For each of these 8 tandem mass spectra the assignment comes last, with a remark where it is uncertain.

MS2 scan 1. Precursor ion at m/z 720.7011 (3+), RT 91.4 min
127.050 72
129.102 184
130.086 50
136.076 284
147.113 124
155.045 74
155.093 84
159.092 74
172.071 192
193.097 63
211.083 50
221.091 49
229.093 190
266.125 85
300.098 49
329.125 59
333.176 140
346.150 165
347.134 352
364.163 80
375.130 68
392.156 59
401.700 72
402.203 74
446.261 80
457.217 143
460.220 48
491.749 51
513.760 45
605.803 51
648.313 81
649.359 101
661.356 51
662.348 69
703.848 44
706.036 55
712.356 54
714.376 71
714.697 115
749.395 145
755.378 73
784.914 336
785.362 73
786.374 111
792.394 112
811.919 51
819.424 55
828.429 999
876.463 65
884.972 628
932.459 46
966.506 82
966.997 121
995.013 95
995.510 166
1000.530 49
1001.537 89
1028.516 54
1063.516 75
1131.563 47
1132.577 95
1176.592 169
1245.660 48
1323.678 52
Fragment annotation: 828.43: y15^2+; 884.97: y16^2+; 784.91: y14^2+; 136.08: imm. Y; 172.07: b2; 229.09: b3; 129.10: y1-H2O; 995.51: y18^2+ iso1; 749.40: y13^2+; 333.18: y3; 147.11: y1; 714.70: p-H2O^3+; 792.39: y7; 649.36: y11^2+; 995.01: y18^2+; 1132.58: b11; 966.51: y17^2+; 364.16: a4; 446.26: y4; 155.05: b2-NH3; 375.13: b4-NH3; 876.46: y16-NH3^2+; 193.10: int. GY-CO; 392.16: b4; 819.42: y15-H2O^2+; 1028.52: y9; 661.36: y6; 211.08: b3-H2O; 130.09: y1-NH3; 221.09: int. GY; 460.22: int. MTNL
Best candidate: GNGYISAAELRHVMTNLGEK (0.99)
Chemical formula: C92H150N28O30S
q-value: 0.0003
Measured neutral mass: 2159.081 Da
Order not shown by the fragments: G1-N2, A8-E9, L10-R11, H12-V13, T15-N16, G18-E19

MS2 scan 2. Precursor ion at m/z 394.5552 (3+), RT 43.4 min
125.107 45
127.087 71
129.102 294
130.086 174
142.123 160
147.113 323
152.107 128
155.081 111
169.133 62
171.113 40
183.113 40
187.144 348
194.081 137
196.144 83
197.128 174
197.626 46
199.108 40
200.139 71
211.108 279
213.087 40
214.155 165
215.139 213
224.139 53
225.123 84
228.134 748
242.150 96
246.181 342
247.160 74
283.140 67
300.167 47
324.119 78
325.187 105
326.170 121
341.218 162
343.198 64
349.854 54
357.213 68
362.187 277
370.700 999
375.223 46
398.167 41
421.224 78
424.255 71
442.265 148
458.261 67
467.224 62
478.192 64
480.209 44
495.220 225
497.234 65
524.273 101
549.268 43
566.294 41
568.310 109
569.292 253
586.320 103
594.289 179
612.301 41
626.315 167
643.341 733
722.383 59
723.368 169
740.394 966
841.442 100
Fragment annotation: 370.70: y7^2+; 740.39: y7; 228.13: b2; 643.34: y6; 187.14: int. LT-CO; 246.18: y2; 147.11: y1; 129.10: y1-H2O; 211.11: b2-NH3; 362.19: y7-NH3^2+; 569.29: y5-NH3; 495.22: int. PGQT[-18.0106]E; 215.14: int. LT; 594.29: int. PGQT[-18.0106]EV; 197.13: int. LT-H2O; 130.09: y1-NH3; 723.37: y7-NH3; 626.32: y6-NH3; 214.16: int. QL-CO; 341.22: b3; 442.27: b4; 155.08: int. PG; 568.31: y5-H2O; 325.19: int. QLT-H2O; 586.32: y5; 841.44: y8; 242.15: int. QL; 421.22: y8^2+; 127.09: int. PG-CO; 424.26: b4-H2O; 200.14: a2; 357.21: y3-H2O; 283.14: int. PGQ; 458.26: y4; 343.20: int. QLT; 722.38: y7-H2O; 375.22: y3; 398.17: int. GQT[-18.0106]E; 199.11: int. TP; 171.11: int. TP-CO; 213.09: int. T[-18.0106]E
Best candidate: VQLTPGQT[-18.0106]EVK (0.85)
Chemical formula: C52H88N14O17
Measured neutral mass: 1180.644 Da
Order not shown by the fragments: V1-Q2

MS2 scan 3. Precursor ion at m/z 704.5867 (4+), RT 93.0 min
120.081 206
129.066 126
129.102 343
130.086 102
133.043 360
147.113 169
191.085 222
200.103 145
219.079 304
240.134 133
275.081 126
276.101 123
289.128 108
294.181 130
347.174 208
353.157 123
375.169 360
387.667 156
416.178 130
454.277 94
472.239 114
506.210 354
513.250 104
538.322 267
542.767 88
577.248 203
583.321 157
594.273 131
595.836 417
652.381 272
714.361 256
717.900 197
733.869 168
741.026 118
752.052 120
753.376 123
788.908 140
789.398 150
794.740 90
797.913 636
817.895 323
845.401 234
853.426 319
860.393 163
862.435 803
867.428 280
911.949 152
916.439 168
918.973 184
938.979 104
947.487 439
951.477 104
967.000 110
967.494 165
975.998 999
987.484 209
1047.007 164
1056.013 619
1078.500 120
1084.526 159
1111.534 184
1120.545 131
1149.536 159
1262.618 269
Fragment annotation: 976.00: y17^2+; 862.44: y14^2+; 797.91: y13^2+; 1056.01: y18^2+; 947.49: y16^2+; 595.84: y10^2+; 133.04: imm. C(cam); 375.17: b4; 506.21: b5; 129.10: y1-H2O; 853.43: y14-H2O^2+; 219.08: b2; 652.38: y11^2+; 538.32: y9^2+; 191.09: a2; 347.17: a4; 120.08: imm. F; 577.25: b6; 717.90: y12^2+; 1111.53: y19-NH3^2+; 918.97: y15^2+; 147.11: y1; 967.49: y17-H2O^2+ iso1; 1047.01: y18-H2O^2+; 789.40: y13-NH3^2+; 200.10: int. AQ; 788.91: y13-H2O^2+; 294.18: y2; 129.07: int. AG; 275.08: int. C[+57.0215]GG; 276.10: b3; 967.00: y17-H2O^2+; 513.25: b6-CH4SO; 938.98: y16-NH3^2+; 130.09: y1-NH3
Best candidate: M[+15.9949]AGVMAQC[+57.0215]GGLEC[+57.0215]MLN[+0.9840]RLAGIRDFK (0.98)
Chemical formula: C116H195N35O36S5
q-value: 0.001
Measured neutral mass: 2814.318 Da
Order not shown by the fragments: M1-A2, R17-D23

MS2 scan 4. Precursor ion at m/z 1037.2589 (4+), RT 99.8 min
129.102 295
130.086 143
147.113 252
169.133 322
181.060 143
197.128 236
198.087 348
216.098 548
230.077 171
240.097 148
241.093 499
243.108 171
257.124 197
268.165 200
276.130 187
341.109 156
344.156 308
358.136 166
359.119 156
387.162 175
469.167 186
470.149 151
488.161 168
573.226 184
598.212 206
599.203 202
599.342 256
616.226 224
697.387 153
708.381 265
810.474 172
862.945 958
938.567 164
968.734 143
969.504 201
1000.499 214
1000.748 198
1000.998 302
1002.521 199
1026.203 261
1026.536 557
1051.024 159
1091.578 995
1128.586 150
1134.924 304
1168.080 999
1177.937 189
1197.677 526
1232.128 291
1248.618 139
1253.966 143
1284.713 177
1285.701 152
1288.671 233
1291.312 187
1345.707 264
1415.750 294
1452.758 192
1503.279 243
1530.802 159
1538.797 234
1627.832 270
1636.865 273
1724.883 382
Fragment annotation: 1091.58: y29^3+; 862.95: y14^2+; 1026.54: y27^3+ iso1; 216.10: int. SQ; 1197.68: y9; 241.09: b2-H2O; 1724.88: y14; 198.09: int. SQ-H2O; 169.13: int. PV-CO; 1001.00: y17^2+ iso1; 129.10: y1-H2O; 1415.75: y11; 1232.13: y21^2+; 1636.87: y29^2+; 1627.83: y13; 708.38: y11^2+; 1026.20: y27^3+; 599.34: y9^2+; 147.11: y1; 1503.28: y26^2+; 197.13: int. PV; 1538.80: y27^2+; 1288.67: y22^2+; 616.23: b5; 1000.50: y17^2+; 599.20: b5-NH3; 268.17: int. PVA; 1002.52: y26^3+; 257.12: int. QQ; 1452.76: y25^2+; 1284.71: y10; 387.16: b3; 243.11: int. QN; 230.08: int. ND; 488.16: int. NDEE; 358.14: int. QND; 1051.02: y18^2+; 359.12: int. NDE; 341.11: int. NDE-H2O; 1253.97: y33^3+; 130.09: y1-NH3
Best candidate: [+43.0058]-SQQNDEEPVATSQLLKPHTTSSPPDMSPFFLRQYVK (0.35)
Measured neutral mass: 4145.006 Da

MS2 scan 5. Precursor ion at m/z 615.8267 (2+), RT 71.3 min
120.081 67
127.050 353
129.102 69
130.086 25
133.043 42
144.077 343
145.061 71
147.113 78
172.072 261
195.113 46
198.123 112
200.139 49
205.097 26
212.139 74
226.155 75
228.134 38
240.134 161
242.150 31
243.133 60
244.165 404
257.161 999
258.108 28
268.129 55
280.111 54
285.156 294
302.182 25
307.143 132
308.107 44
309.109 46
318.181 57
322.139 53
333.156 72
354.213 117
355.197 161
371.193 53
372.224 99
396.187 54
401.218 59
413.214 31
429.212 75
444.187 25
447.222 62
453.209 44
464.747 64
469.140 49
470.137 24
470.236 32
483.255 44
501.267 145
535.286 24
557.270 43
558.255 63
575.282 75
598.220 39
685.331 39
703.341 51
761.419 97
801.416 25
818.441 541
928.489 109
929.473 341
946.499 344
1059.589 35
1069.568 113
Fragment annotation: 257.16: a2; 818.44: y7; 244.17: y2; 946.50: y8; 144.08: a1; 929.47: y8-NH3; 285.16: b2; 172.07: b1; 355.20: y3-NH3; 501.27: y4; 354.21: y3-H2O; 928.49: y8-H2O; 372.22: y3; 761.42: y6; 147.11: y1; 226.16: y2-H2O; 333.16: int. QGF; 129.10: y1-H2O; 120.08: imm. F; 464.75: y8-H2O^2+; 447.22: int. GFLE; 243.13: int. LE; 318.18: int. GFL; 268.13: b2-NH3; 396.19: b3-NH3; 371.19: int. LEQ; 483.26: y4-H2O; 453.21: b4-NH3; 1059.59: y9; 470.24: b4; 413.21: b3; 242.15: int. LQ; 258.11: int. EQ; 205.10: int. GF; 801.42: y7-NH3; 130.09: y1-NH3
Best candidate: [+57.0215]-NLQGFLEQPK (0.80)
Measured neutral mass: 1229.639 Da

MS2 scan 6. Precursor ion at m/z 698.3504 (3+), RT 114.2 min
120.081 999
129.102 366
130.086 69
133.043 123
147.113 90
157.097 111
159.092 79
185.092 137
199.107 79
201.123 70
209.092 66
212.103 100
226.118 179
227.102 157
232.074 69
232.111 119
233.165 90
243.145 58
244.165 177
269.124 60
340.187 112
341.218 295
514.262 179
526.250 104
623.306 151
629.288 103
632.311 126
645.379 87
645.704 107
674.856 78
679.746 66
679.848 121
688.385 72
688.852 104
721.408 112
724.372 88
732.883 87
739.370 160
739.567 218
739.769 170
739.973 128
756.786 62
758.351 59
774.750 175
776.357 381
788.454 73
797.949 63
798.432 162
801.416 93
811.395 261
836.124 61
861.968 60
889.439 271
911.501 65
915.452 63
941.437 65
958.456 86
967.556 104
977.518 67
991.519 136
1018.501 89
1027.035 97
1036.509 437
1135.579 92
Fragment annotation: nothing assigned
Best candidate: no reliable match
Measured neutral mass: 2092.029 Da

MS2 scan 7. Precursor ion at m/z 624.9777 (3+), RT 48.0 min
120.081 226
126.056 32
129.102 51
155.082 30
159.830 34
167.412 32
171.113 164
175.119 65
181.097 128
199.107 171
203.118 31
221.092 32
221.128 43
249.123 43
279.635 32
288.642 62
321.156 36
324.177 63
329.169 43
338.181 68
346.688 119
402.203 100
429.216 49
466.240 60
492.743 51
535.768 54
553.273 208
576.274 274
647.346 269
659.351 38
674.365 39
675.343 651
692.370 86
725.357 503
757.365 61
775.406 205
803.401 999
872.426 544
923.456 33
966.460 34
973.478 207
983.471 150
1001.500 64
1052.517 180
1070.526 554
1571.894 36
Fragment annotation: 803.40: b7; 675.34: b6; 1070.53: y9; 872.43: y7; 725.36: y6; 576.27: b5; 647.35: a6; 120.08: imm. F; 553.27: y4; 973.48: y8; 775.41: a7; 1052.52: y9-H2O; 199.11: int. PT; 171.11: int. PT-CO; 181.10: int. PT-H2O; 402.20: b7^2+; 338.18: y2; 175.12: y1; 1001.50: b9; 288.64: b5^2+; 466.24: y3; 535.77: y9^2+; 492.74: b9-NH3^2+; 221.13: int. TF-CO; 329.17: b6-H2O^2+; 249.12: int. TF; 321.16: y2-NH3; 279.64: b5-H2O^2+
Best candidate: [+57.0215]-SSRTSVQPTFTASQYR (0.70)
Measured neutral mass: 1871.911 Da

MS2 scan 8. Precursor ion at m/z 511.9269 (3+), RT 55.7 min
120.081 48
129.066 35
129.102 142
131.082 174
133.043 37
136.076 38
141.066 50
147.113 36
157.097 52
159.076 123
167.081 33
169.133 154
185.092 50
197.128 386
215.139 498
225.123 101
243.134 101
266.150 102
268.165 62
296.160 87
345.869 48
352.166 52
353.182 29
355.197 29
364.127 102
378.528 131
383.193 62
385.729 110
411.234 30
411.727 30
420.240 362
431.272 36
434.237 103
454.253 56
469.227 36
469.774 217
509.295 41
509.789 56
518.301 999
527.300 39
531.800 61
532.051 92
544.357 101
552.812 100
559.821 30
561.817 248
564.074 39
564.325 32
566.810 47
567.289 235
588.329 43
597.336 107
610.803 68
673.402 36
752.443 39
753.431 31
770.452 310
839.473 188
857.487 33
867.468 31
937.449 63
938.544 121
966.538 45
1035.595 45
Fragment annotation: 518.30: y9-H3PO4^2+; 215.14: a2; 197.13: int. PV; 420.24: y7-H3PO4^2+; 770.45: y6; 561.82: y10-H3PO4^2+; 567.29: y9^2+; 469.77: y8-H3PO4^2+; 839.47: y7-H3PO4; 131.08: int. AS-CO; 169.13: int. PV-CO; 129.10: y1-H2O; 159.08: int. AS; 938.54: y8-H3PO4; 385.73: y6^2+; 364.13: int. PVS[+79.9663]; 225.12: b2-H2O; 544.36: y4; 243.13: b2; 296.16: b3-H2O; 610.80: y10^2+; 937.45: y7; 383.19: b4-H2O; 157.10: int. SP-CO; 141.07: int. AS-H2O; 185.09: int. SP; 1035.60: y9-H3PO4; 752.44: y6-H2O; 147.11: y1; 469.23: y7^2+; 431.27: y3; 673.40: y5; 167.08: int. SP-H2O; 753.43: y6-NH3; 355.20: int. ASPV
Best candidate: ELASPVS[+79.9663]PELRQK (0.99)
Chemical formula: C63H109N18O24P
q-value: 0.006
Measured neutral mass: 1532.759 Da
Order not shown by the fragments: E1-L2, P5-V6, R11-Q12

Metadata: Digestion was done with trypsin. Tandem mass spectra were obtained on Orbitrap Exploris 480 by means of HCD fragmentation.